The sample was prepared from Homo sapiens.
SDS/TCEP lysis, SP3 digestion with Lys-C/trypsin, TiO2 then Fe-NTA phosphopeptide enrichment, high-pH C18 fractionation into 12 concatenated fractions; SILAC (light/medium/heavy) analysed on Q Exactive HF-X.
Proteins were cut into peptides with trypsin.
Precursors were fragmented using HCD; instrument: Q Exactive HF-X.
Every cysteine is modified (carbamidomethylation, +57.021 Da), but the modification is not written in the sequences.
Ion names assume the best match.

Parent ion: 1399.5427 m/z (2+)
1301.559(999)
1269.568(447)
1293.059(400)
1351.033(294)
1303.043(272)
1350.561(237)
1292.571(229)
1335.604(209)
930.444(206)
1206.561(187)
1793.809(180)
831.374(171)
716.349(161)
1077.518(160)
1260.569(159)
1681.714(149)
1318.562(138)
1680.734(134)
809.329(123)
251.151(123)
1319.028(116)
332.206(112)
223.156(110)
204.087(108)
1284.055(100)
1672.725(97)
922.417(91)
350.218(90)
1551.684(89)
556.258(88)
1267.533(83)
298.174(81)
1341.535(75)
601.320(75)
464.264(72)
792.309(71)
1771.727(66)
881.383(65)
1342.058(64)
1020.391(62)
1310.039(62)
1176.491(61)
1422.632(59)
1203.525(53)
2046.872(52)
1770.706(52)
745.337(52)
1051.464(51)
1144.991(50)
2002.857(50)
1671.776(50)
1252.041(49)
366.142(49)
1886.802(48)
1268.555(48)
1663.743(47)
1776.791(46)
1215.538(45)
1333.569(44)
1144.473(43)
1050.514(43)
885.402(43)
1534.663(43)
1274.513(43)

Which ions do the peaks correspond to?
* 298.174 = y2
* 556.258 = y4
* 251.151 = b2
* 350.218 = b3
* 464.264 = b4
* 601.320 = b5
* 716.349 = b6
* 831.374 = b7
* 930.444 = b8
* 1077.518 = b9
* 1206.561 = b10
* 1335.604 = b11
* 1422.632 = b12
* 1551.684 = b13
* 1680.734 = b14
* 1793.809 = b15
* 1020.391 = y8-H3PO4
* 332.206 = b3-H2O
* 1318.562 = b11-NH3
* 1534.663 = b13-NH3
* 1776.791 = b15-NH3
* 223.156 = a2
* 1350.561 = p-H3PO4²⁺

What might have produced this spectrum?
HIVNHDDVFEESEELS(ph)S(ph)DEEM(ox)K(+4) - confident, 99%

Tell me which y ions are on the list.
y2 and y4.

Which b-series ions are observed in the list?
b2, b3, b4, b5, b6, b7, b8, b9, b10, b11, b12, b13, b14 and b15.

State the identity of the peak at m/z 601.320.
The ion observed at m/z 601.320 is b5. It represents the first 5 residues (HIVNH), charge 1+.

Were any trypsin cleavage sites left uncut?
None were missed.